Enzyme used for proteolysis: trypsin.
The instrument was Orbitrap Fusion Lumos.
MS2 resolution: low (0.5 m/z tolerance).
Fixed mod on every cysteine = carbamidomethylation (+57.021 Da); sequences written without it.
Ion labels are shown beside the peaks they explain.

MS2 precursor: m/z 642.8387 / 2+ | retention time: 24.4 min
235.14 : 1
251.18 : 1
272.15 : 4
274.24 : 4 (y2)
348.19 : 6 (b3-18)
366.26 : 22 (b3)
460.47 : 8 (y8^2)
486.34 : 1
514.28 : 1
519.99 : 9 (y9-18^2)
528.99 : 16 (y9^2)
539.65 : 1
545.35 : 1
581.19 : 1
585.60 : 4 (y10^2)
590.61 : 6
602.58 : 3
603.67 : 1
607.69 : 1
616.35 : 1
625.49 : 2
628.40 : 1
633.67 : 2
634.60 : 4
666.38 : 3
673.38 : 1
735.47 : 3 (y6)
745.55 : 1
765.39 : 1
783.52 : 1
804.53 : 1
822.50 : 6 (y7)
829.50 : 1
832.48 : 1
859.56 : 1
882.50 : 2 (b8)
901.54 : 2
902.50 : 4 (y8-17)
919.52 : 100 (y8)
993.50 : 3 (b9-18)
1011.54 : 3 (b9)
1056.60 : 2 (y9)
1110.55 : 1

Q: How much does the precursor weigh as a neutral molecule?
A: M = (m/z − 1.00728) × 2 = 1283.663 Da.

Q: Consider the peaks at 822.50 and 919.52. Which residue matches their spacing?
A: The spacing of 97.02 matches proline (P), whose residue mass is 97.05.

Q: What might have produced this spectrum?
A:
1. DLHPSGFKEVR, 0.99